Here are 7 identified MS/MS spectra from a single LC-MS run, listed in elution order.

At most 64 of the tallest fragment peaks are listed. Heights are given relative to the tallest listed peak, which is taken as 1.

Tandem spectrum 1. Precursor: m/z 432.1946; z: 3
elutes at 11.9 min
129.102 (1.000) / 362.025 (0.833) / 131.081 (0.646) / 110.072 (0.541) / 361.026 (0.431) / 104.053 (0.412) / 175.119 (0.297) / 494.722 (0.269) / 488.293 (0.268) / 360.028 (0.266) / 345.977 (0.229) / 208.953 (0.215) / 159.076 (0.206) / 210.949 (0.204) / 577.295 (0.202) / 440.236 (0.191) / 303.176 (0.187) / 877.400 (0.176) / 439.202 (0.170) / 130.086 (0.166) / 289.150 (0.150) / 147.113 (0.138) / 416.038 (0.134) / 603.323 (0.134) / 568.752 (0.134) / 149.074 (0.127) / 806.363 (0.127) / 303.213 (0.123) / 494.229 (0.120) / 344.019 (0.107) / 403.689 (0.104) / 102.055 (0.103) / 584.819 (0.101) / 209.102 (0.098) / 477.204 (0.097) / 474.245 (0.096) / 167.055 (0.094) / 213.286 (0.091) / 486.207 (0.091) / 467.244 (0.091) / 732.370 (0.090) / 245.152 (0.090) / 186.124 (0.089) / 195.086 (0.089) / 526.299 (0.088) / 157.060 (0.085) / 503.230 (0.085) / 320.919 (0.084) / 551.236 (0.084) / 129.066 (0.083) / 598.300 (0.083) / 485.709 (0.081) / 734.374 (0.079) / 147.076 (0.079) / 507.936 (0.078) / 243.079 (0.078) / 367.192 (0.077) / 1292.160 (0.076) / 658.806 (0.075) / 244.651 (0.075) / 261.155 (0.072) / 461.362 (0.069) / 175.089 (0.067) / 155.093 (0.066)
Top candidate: SAMQANDHHQR
Chance of being right: 0.99
Assignments:
129.102 (1.000) ? / 362.025 (0.833) ? / 131.081 (0.646) a2 / 110.072 (0.541) imm H / 361.026 (0.431) ? / 104.053 (0.412) imm M / 175.119 (0.297) y1 / 494.722 (0.269) y8-NH3++ / 488.293 (0.268) ? / 360.028 (0.266) ? / 345.977 (0.229) ? / 208.953 (0.215) ? / 159.076 (0.206) b2 / 210.949 (0.204) ? / 577.295 (0.202) y4 / 440.236 (0.191) y3 / 303.176 (0.187) y2 / 877.400 (0.176) y7 / 439.202 (0.170) y7++ / 130.086 (0.166) ? / 289.150 (0.150) y4++ / 147.113 (0.138) ? / 416.038 (0.134) ? / 603.323 (0.134) ? / 568.752 (0.134) y9++ / 149.074 (0.127) ? / 806.363 (0.127) y6 / 303.213 (0.123) ? / 494.229 (0.120) y8-H2O++ / 344.019 (0.107) ? / 403.689 (0.104) y6++ / 102.055 (0.103) ? / 584.819 (0.101) ? / 209.102 (0.098) ? / 477.204 (0.097) ? / 474.245 (0.096) ? / 167.055 (0.094) ? / 213.286 (0.091) ? / 486.207 (0.091) ? / 467.244 (0.091) ? / 732.370 (0.090) ? / 245.152 (0.090) ? / 186.124 (0.089) ? / 195.086 (0.089) ? / 526.299 (0.088) ? / 157.060 (0.085) ? / 503.230 (0.085) y8++ / 320.919 (0.084) ? / 551.236 (0.084) ? / 129.066 (0.083) ? / 598.300 (0.083) ? / 485.709 (0.081) ? / 734.374 (0.079) ? / 147.076 (0.079) ? / 507.936 (0.078) ? / 243.079 (0.078) ? / 367.192 (0.077) ? / 1292.160 (0.076) ? / 658.806 (0.075) ? / 244.651 (0.075) ? / 261.155 (0.072) ? / 461.362 (0.069) ? / 175.089 (0.067) ? / 155.093 (0.066) ?

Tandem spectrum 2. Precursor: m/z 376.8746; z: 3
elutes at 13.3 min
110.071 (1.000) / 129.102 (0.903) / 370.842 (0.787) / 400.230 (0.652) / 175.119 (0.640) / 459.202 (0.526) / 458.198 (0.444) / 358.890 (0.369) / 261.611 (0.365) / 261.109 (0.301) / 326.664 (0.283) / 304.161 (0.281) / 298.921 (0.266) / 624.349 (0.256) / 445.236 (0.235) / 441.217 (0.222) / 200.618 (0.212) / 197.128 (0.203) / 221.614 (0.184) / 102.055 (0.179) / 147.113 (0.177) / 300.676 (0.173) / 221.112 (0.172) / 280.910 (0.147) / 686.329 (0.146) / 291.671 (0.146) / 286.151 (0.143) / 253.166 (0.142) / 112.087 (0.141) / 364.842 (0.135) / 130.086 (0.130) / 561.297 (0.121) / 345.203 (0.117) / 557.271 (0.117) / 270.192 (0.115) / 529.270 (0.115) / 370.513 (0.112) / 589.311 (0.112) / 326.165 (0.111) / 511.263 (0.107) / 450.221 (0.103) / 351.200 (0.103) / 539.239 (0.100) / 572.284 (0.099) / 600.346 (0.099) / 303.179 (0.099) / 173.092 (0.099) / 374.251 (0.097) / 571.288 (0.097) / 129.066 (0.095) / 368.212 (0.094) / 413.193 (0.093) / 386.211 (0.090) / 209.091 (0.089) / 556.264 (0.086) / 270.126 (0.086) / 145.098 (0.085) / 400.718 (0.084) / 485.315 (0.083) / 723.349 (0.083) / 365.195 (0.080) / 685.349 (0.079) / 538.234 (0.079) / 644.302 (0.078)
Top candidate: LRSKDEPQR
Chance of being right: 0.99
Assignments:
110.071 (1.000) ? / 129.102 (0.903) ? / 370.842 (0.787) ? / 400.230 (0.652) y3 / 175.119 (0.640) y1 / 459.202 (0.526) ? / 458.198 (0.444) ? / 358.890 (0.369) ? / 261.611 (0.365) ? / 261.109 (0.301) ? / 326.664 (0.283) ? / 304.161 (0.281) ? / 298.921 (0.266) ? / 624.349 (0.256) ? / 445.236 (0.235) ? / 441.217 (0.222) ? / 200.618 (0.212) y3++ / 197.128 (0.203) ? / 221.614 (0.184) ? / 102.055 (0.179) imm E / 147.113 (0.177) ? / 300.676 (0.173) b5++ / 221.112 (0.172) ? / 280.910 (0.147) ? / 686.329 (0.146) ? / 291.671 (0.146) b5-H2O++ / 286.151 (0.143) y2-NH3 / 253.166 (0.142) b2-NH3 / 112.087 (0.141) imm R-NH3 / 364.842 (0.135) ? / 130.086 (0.130) ? / 561.297 (0.121) ? / 345.203 (0.117) ? / 557.271 (0.117) ? / 270.192 (0.115) b2 / 529.270 (0.115) y4 / 370.513 (0.112) ? / 589.311 (0.112) ? / 326.165 (0.111) ? / 511.263 (0.107) y4-H2O / 450.221 (0.103) ? / 351.200 (0.103) ? / 539.239 (0.100) ? / 572.284 (0.099) ? / 600.346 (0.099) b5 / 303.179 (0.099) y2 / 173.092 (0.099) ? / 374.251 (0.097) ? / 571.288 (0.097) ? / 129.066 (0.095) ? / 368.212 (0.094) ? / 413.193 (0.093) ? / 386.211 (0.090) ? / 209.091 (0.089) ? / 556.264 (0.086) ? / 270.126 (0.086) ? / 145.098 (0.085) ? / 400.718 (0.084) ? / 485.315 (0.083) b4 / 723.349 (0.083) ? / 365.195 (0.080) b6++ / 685.349 (0.079) ? / 538.234 (0.079) ? / 644.302 (0.078) y5

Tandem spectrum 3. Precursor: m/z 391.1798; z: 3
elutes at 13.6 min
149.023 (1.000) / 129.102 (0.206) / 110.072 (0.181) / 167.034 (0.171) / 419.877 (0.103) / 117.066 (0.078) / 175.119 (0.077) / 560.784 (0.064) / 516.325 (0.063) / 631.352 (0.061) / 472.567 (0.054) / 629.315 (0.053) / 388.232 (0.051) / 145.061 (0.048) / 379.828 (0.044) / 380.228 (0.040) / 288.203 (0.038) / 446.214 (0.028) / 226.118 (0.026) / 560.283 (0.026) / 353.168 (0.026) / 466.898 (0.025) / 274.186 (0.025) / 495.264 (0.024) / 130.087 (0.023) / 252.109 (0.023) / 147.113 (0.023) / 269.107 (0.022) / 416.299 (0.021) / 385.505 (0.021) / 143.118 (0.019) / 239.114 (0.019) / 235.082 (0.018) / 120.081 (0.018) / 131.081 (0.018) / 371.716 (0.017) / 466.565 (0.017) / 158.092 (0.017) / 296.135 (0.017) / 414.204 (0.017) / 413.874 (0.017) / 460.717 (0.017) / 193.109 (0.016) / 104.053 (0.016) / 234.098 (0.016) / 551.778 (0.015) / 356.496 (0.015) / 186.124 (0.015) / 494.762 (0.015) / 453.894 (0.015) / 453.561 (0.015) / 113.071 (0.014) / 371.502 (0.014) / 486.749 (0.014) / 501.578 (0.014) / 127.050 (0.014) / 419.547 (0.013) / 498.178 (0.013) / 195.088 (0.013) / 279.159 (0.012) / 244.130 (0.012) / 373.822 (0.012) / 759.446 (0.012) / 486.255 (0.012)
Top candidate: NHDNC[+57.0215]DKIR
Chance of being right: 0.90
Assignments:
149.023 (1.000) ? / 129.102 (0.206) ? / 110.072 (0.181) imm H / 167.034 (0.171) ? / 419.877 (0.103) ? / 117.066 (0.078) ? / 175.119 (0.077) y1 / 560.784 (0.064) ? / 516.325 (0.063) ? / 631.352 (0.061) ? / 472.567 (0.054) ? / 629.315 (0.053) ? / 388.232 (0.051) ? / 145.061 (0.048) ? / 379.828 (0.044) ? / 380.228 (0.040) ? / 288.203 (0.038) y2 / 446.214 (0.028) ? / 226.118 (0.026) ? / 560.283 (0.026) ? / 353.168 (0.026) y8+++ / 466.898 (0.025) ? / 274.186 (0.025) ? / 495.264 (0.024) ? / 130.087 (0.023) ? / 252.109 (0.023) b2 / 147.113 (0.023) ? / 269.107 (0.022) ? / 416.299 (0.021) y3 / 385.505 (0.021) parent-NH3+++ / 143.118 (0.019) ? / 239.114 (0.019) ? / 235.082 (0.018) b2-NH3 / 120.081 (0.018) ? / 131.081 (0.018) ? / 371.716 (0.017) ? / 466.565 (0.017) ? / 158.092 (0.017) y1-NH3 / 296.135 (0.017) ? / 414.204 (0.017) ? / 413.874 (0.017) ? / 460.717 (0.017) y7++ / 193.109 (0.016) ? / 104.053 (0.016) ? / 234.098 (0.016) b2-H2O / 551.778 (0.015) ? / 356.496 (0.015) ? / 186.124 (0.015) ? / 494.762 (0.015) ? / 453.894 (0.015) ? / 453.561 (0.015) ? / 113.071 (0.014) ? / 371.502 (0.014) ? / 486.749 (0.014) ? / 501.578 (0.014) ? / 127.050 (0.014) ? / 419.547 (0.013) ? / 498.178 (0.013) ? / 195.088 (0.013) ? / 279.159 (0.012) ? / 244.130 (0.012) ? / 373.822 (0.012) ? / 759.446 (0.012) ? / 486.255 (0.012) ?
Probably co-isolated: GSGTHMNDKDKNVR [z=4] - 145.06 = b2; 274.19 = y2; 388.23 = y3; 516.33 = y4; 631.35 = y5; 759.45 = y6

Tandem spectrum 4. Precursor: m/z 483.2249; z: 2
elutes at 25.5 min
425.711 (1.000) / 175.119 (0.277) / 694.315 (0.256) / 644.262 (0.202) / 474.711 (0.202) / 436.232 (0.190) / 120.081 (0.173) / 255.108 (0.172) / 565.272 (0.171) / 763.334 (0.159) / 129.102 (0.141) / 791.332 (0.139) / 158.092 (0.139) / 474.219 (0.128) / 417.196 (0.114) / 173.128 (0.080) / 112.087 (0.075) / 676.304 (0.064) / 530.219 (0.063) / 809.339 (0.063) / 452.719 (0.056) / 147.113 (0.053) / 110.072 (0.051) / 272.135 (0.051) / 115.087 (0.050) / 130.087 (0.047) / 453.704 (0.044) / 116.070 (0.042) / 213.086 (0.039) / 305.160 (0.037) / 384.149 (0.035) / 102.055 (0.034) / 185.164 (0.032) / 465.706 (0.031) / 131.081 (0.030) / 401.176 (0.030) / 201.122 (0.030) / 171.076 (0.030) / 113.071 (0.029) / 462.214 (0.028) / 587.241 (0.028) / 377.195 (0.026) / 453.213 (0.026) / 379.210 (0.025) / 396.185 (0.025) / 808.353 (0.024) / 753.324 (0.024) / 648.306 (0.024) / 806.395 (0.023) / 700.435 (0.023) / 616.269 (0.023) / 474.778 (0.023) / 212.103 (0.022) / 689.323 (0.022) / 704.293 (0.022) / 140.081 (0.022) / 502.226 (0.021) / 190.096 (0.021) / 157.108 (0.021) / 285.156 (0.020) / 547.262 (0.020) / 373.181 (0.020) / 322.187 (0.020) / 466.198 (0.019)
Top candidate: DREEGGFR
Chance of being right: 0.95
Assignments:
425.711 (1.000) y7++ / 175.119 (0.277) y1 / 694.315 (0.256) y6 / 644.262 (0.202) b6 / 474.711 (0.202) parent-NH3++ / 436.232 (0.190) y4 / 120.081 (0.173) imm F / 255.108 (0.172) b2-NH3 / 565.272 (0.171) y5 / 763.334 (0.159) a7 / 129.102 (0.141) ? / 791.332 (0.139) b7 / 158.092 (0.139) y1-NH3 / 474.219 (0.128) parent-H2O++ / 417.196 (0.114) y7-NH3++ / 173.128 (0.080) ? / 112.087 (0.075) imm R-NH3 / 676.304 (0.064) y6-H2O / 530.219 (0.063) b4 / 809.339 (0.063) ? / 452.719 (0.056) ? / 147.113 (0.053) ? / 110.072 (0.051) ? / 272.135 (0.051) b2 / 115.087 (0.050) ? / 130.087 (0.047) ? / 453.704 (0.044) ? / 116.070 (0.042) ? / 213.086 (0.039) ? / 305.160 (0.037) y2-NH3 / 384.149 (0.035) b3-NH3 / 102.055 (0.034) imm E / 185.164 (0.032) ? / 465.706 (0.031) ? / 131.081 (0.030) ? / 401.176 (0.030) b3 / 201.122 (0.030) ? / 171.076 (0.030) ? / 113.071 (0.029) ? / 462.214 (0.028) ? / 587.241 (0.028) b5 / 377.195 (0.026) ? / 453.213 (0.026) ? / 379.210 (0.025) y3 / 396.185 (0.025) ? / 808.353 (0.024) ? / 753.324 (0.024) ? / 648.306 (0.024) ? / 806.395 (0.023) ? / 700.435 (0.023) ? / 616.269 (0.023) a6 / 474.778 (0.023) ? / 212.103 (0.022) ? / 689.323 (0.022) ? / 704.293 (0.022) ? / 140.081 (0.022) ? / 502.226 (0.021) a4 / 190.096 (0.021) ? / 157.108 (0.021) y1-H2O / 285.156 (0.020) ? / 547.262 (0.020) y5-H2O / 373.181 (0.020) a3 / 322.187 (0.020) y2 / 466.198 (0.019) ?

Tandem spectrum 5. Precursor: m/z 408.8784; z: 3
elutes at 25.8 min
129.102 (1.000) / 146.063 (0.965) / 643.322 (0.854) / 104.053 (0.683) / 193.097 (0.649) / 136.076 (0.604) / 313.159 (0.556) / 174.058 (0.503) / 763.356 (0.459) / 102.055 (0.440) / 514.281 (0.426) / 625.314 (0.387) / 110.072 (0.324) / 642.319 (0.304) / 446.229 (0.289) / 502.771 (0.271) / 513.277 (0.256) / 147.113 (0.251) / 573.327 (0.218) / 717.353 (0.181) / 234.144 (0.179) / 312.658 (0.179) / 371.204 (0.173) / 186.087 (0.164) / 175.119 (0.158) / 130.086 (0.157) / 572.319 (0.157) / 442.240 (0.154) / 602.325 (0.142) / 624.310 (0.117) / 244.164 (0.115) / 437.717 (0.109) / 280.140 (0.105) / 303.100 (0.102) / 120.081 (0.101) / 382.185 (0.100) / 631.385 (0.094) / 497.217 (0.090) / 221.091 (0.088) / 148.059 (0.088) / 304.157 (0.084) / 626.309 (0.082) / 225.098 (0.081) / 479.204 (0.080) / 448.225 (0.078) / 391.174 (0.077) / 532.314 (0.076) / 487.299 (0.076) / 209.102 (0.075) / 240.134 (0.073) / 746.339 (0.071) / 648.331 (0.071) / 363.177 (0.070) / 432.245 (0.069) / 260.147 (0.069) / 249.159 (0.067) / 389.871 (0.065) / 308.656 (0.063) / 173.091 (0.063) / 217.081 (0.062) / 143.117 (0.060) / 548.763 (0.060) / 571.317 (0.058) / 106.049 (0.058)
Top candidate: GYLKDEDRTK
Chance of being right: 0.99
Assignments:
129.102 (1.000) y1-H2O / 146.063 (0.965) ? / 643.322 (0.854) ? / 104.053 (0.683) ? / 193.097 (0.649) a2 / 136.076 (0.604) imm Y / 313.159 (0.556) ? / 174.058 (0.503) ? / 763.356 (0.459) y6 / 102.055 (0.440) imm E / 514.281 (0.426) ? / 625.314 (0.387) ? / 110.072 (0.324) ? / 642.319 (0.304) ? / 446.229 (0.289) y7++ / 502.771 (0.271) y8++ / 513.277 (0.256) ? / 147.113 (0.251) y1 / 573.327 (0.218) ? / 717.353 (0.181) ? / 234.144 (0.179) ? / 312.658 (0.179) ? / 371.204 (0.173) ? / 186.087 (0.164) ? / 175.119 (0.158) ? / 130.086 (0.157) y1-NH3 / 572.319 (0.157) ? / 442.240 (0.154) ? / 602.325 (0.142) ? / 624.310 (0.117) ? / 244.164 (0.115) ? / 437.717 (0.109) y7-NH3++ / 280.140 (0.105) ? / 303.100 (0.102) ? / 120.081 (0.101) ? / 382.185 (0.100) y6++ / 631.385 (0.094) ? / 497.217 (0.090) ? / 221.091 (0.088) b2 / 148.059 (0.088) ? / 304.157 (0.084) ? / 626.309 (0.082) ? / 225.098 (0.081) ? / 479.204 (0.080) ? / 448.225 (0.078) ? / 391.174 (0.077) ? / 532.314 (0.076) ? / 487.299 (0.076) ? / 209.102 (0.075) ? / 240.134 (0.073) ? / 746.339 (0.071) ? / 648.331 (0.071) y5 / 363.177 (0.070) ? / 432.245 (0.069) ? / 260.147 (0.069) y4++ / 249.159 (0.067) ? / 389.871 (0.065) y9+++ / 308.656 (0.063) ? / 173.091 (0.063) ? / 217.081 (0.062) ? / 143.117 (0.060) ? / 548.763 (0.060) ? / 571.317 (0.058) ? / 106.049 (0.058) ?

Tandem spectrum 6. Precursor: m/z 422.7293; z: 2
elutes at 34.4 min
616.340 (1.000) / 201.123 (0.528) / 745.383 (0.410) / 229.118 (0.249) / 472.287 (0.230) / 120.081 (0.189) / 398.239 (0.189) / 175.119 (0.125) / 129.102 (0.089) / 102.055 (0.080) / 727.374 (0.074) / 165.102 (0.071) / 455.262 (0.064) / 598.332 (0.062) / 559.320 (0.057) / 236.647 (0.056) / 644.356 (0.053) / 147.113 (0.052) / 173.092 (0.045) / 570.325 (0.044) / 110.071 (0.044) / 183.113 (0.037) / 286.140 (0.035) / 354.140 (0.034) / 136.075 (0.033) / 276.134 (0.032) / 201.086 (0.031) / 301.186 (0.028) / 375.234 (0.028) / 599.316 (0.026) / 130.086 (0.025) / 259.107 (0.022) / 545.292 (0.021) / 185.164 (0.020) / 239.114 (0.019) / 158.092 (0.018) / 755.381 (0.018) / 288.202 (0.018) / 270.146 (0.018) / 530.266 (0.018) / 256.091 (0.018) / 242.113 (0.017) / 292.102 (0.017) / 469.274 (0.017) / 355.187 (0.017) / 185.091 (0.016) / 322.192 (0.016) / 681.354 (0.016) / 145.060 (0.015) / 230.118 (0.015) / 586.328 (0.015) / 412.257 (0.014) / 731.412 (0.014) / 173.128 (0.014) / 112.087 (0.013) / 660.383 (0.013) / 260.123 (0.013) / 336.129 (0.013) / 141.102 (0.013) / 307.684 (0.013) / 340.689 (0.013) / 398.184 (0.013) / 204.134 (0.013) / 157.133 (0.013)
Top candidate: VEGSPSLR
Chance of being right: 0.99
Assignments:
616.340 (1.000) y6 / 201.123 (0.528) a2 / 745.383 (0.410) y7 / 229.118 (0.249) b2 / 472.287 (0.230) y4 / 120.081 (0.189) ? / 398.239 (0.189) ? / 175.119 (0.125) y1 / 129.102 (0.089) ? / 102.055 (0.080) imm E / 727.374 (0.074) y7-H2O / 165.102 (0.071) ? / 455.262 (0.064) y4-NH3 / 598.332 (0.062) y6-H2O / 559.320 (0.057) y5 / 236.647 (0.056) y4++ / 644.356 (0.053) ? / 147.113 (0.052) ? / 173.092 (0.045) ? / 570.325 (0.044) ? / 110.071 (0.044) ? / 183.113 (0.037) ? / 286.140 (0.035) b3 / 354.140 (0.034) ? / 136.075 (0.033) ? / 276.134 (0.032) ? / 201.086 (0.031) ? / 301.186 (0.028) ? / 375.234 (0.028) y3 / 599.316 (0.026) y6-NH3 / 130.086 (0.025) ? / 259.107 (0.022) ? / 545.292 (0.021) ? / 185.164 (0.020) ? / 239.114 (0.019) ? / 158.092 (0.018) y1-NH3 / 755.381 (0.018) ? / 288.202 (0.018) y2 / 270.146 (0.018) ? / 530.266 (0.018) ? / 256.091 (0.018) ? / 242.113 (0.017) int(GSP) / 292.102 (0.017) ? / 469.274 (0.017) ? / 355.187 (0.017) ? / 185.091 (0.016) int(SP) / 322.192 (0.016) ? / 681.354 (0.016) ? / 145.060 (0.015) int(GS) / 230.118 (0.015) ? / 586.328 (0.015) ? / 412.257 (0.014) ? / 731.412 (0.014) ? / 173.128 (0.014) ? / 112.087 (0.013) imm R-NH3 / 660.383 (0.013) ? / 260.123 (0.013) ? / 336.129 (0.013) ? / 141.102 (0.013) ? / 307.684 (0.013) ? / 340.689 (0.013) ? / 398.184 (0.013) ? / 204.134 (0.013) ? / 157.133 (0.013) ?

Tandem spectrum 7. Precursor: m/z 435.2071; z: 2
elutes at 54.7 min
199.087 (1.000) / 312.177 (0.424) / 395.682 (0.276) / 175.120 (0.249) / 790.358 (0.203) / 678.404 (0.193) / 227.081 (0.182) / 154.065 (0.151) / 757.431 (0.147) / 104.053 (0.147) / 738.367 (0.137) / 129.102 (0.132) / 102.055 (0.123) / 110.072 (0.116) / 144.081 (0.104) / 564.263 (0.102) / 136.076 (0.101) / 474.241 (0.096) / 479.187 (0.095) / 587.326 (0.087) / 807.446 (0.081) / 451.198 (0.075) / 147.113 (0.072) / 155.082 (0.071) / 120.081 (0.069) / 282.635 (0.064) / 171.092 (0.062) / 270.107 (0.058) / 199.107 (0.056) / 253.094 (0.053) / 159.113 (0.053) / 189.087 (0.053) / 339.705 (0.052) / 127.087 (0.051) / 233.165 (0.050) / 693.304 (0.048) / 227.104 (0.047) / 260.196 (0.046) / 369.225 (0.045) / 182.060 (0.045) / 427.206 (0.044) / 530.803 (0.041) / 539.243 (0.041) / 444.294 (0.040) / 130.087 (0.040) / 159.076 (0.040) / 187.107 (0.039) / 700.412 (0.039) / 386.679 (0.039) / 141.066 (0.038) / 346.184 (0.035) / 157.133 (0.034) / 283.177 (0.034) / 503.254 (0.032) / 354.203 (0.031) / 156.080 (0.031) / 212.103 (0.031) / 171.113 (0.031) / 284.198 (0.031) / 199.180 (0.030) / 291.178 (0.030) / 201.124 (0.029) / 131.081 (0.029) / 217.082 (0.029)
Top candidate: MGYEELK
Chance of being right: 0.90
Assignments:
199.087 (1.000) ? / 312.177 (0.424) ? / 395.682 (0.276) ? / 175.120 (0.249) ? / 790.358 (0.203) ? / 678.404 (0.193) ? / 227.081 (0.182) ? / 154.065 (0.151) ? / 757.431 (0.147) ? / 104.053 (0.147) imm M / 738.367 (0.137) y6 / 129.102 (0.132) y1-H2O / 102.055 (0.123) imm E / 110.072 (0.116) ? / 144.081 (0.104) ? / 564.263 (0.102) ? / 136.076 (0.101) imm Y / 474.241 (0.096) ? / 479.187 (0.095) ? / 587.326 (0.087) ? / 807.446 (0.081) ? / 451.198 (0.075) ? / 147.113 (0.072) y1 / 155.082 (0.071) ? / 120.081 (0.069) ? / 282.635 (0.064) ? / 171.092 (0.062) ? / 270.107 (0.058) ? / 199.107 (0.056) ? / 253.094 (0.053) ? / 159.113 (0.053) ? / 189.087 (0.053) ? / 339.705 (0.052) ? / 127.087 (0.051) ? / 233.165 (0.050) ? / 693.304 (0.048) ? / 227.104 (0.047) ? / 260.196 (0.046) y2 / 369.225 (0.045) ? / 182.060 (0.045) ? / 427.206 (0.044) ? / 530.803 (0.041) ? / 539.243 (0.041) ? / 444.294 (0.040) ? / 130.087 (0.040) y1-NH3 / 159.076 (0.040) ? / 187.107 (0.039) ? / 700.412 (0.039) ? / 386.679 (0.039) ? / 141.066 (0.038) ? / 346.184 (0.035) ? / 157.133 (0.034) ? / 283.177 (0.034) ? / 503.254 (0.032) ? / 354.203 (0.031) ? / 156.080 (0.031) ? / 212.103 (0.031) ? / 171.113 (0.031) ? / 284.198 (0.031) ? / 199.180 (0.030) ? / 291.178 (0.030) ? / 201.124 (0.029) ? / 131.081 (0.029) ? / 217.082 (0.029) ?
Probably co-isolated: IGLIQGNR [z=2] - 171.11 = b2; 175.12 = y1; 284.20 = b3; 346.18 = y3; 474.24 = y4; 587.33 = y5; 700.41 = y6; 757.43 = y7

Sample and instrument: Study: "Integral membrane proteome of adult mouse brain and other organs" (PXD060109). The sample comes from Mus musculus. Experimental condition: genotype: wild type; material: skeletal muscle; extract: integral membrane fraction (carbonate-extracted); time: adult. Protein digestion was performed with trypsin.